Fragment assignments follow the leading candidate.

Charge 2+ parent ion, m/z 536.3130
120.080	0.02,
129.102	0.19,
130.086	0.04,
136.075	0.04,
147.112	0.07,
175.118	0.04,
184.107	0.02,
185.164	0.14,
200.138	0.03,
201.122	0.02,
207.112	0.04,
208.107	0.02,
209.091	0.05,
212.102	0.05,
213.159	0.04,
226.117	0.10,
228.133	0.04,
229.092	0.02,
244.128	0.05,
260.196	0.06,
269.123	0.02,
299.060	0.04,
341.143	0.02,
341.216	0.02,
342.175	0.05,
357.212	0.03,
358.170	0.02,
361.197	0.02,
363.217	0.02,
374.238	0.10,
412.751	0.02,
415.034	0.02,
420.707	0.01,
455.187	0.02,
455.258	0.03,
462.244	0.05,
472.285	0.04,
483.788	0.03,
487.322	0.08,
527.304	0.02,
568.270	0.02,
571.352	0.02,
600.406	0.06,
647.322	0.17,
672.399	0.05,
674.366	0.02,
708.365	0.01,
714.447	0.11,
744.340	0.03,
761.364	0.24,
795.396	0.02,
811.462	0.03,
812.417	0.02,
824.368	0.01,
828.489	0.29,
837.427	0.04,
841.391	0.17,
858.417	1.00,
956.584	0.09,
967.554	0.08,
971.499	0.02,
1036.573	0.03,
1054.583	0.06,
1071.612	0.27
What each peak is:
129.10	y1-H2O
130.09	y1-NH3
147.11	y1
226.12	b2-H2O
244.13	b2
260.20	y2
341.14	b3-NH3
341.22	internal NLI
342.18	internal NNL
357.21	y3-NH3
358.17	b3
374.24	y3
455.19	b4-NH3
455.26	internal NNLI
487.32	y4
527.30	parent-H2O 2+
568.27	b5-NH3
600.41	y5
714.45	y6
795.40	b7-NH3
811.46	y7-NH3
812.42	b7
828.49	y7
956.58	y8
1071.61	parent
Candidate peptides:
* DKNNLINLK (near certain, 99%)
Molecular formula: C46H82N14O15 | Calculated mass: 1070.6084 Da | Cleavages seen: 8 of 8 | Measured neutral mass: 1070.611 Da | Stretches of unproven order: none

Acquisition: Source organism: Arabidopsis thaliana. Sample details: strain: Col-0; extract: anti-YFP co-immunoprecipitate. The digesting enzyme was trypsin. Note that the instrument was Q Exactive. Fragment peaks have been charge-reduced to 1+ wherever their charge could be determined.